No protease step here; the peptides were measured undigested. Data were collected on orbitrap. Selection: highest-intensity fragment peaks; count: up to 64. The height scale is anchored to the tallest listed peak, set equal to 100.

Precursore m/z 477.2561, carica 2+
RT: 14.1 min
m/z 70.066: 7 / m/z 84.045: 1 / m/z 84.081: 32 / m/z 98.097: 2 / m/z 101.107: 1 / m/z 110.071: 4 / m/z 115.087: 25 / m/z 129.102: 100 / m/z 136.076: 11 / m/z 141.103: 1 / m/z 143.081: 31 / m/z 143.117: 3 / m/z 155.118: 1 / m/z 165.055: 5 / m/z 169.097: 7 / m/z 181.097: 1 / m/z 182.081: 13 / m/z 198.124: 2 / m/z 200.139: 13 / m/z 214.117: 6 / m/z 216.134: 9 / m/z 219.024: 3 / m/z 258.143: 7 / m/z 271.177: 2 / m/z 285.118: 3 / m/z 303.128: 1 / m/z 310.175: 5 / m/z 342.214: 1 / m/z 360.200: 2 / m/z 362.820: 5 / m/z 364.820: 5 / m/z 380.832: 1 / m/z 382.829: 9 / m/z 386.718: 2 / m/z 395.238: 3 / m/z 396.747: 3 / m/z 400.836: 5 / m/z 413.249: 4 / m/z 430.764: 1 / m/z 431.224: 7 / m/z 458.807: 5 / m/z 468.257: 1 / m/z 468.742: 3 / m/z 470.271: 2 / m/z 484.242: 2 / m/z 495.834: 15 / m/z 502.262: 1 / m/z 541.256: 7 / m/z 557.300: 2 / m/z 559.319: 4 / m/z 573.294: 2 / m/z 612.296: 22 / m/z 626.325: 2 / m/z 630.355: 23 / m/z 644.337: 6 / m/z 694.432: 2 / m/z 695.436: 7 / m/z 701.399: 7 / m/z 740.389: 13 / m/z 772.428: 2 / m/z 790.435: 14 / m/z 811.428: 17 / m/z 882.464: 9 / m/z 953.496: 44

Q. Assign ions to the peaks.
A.
84.081: Imm-K-NH3
101.107: Imm-K
115.087: a2
136.076: Imm-Y
143.081: b2
182.081: y1
198.124: b5-H2O++
214.117: b3
271.177: int(AAK)
303.128: int(AGSS)
310.175: y2
342.214: b4
386.718: b9++
395.238: b5-H2O
413.249: b5
468.742: precursor-NH3++
470.271: b6
484.242: y4
541.256: y5
557.300: b7
612.296: y6
626.325: b8-H2O
644.337: b8
740.389: y7
772.428: b9
811.428: y8
882.464: y9
953.496: precursor

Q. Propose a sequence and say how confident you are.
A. AAAKAGSSKY
Posterior probability: 0.99

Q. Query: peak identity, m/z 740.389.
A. Ion y7 is the peak at m/z 740.389: the last 7 residues (KAGSSKY), charge 1+.